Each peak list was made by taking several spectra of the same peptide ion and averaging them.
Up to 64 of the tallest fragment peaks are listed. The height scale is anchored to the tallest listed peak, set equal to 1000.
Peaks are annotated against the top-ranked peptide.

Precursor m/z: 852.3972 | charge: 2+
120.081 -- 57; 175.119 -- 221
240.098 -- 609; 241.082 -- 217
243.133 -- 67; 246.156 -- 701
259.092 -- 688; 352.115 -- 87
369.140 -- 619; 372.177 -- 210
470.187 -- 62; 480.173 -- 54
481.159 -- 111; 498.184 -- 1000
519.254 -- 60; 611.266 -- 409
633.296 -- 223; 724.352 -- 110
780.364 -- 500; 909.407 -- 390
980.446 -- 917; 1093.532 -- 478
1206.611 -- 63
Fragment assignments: y1 = 175.12; y2 = 246.16; y5 = 519.25; y6 = 633.30; y7 = 780.36; y8 = 909.41; y9 = 980.45; y10 = 1093.53; y11 = 1206.61; b2 = 240.10; b3 = 369.14; b4 = 498.18; b5 = 611.27; b6 = 724.35; b3-NH3 = 352.12; b4-H2O = 480.17; b4-NH3 = 481.16; a4 = 470.19; internal EE-H2O = 241.08; internal EL = 243.13; internal EE = 259.09; internal EEL = 372.18; imm F = 120.08
Best candidate: Q[Gln->pyro-Glu]QEELLAEFNASDAR 0.99
Modified residues: cyclisation to pyroglutamate on Q1
Elemental formula: C72H110N20O28
Explained intensity: 100%
Backbone bonds with an ion: 11 of 14
Species: Escherichia coli

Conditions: This one is from Escherichia coli. Peptide fragmentation: HCD.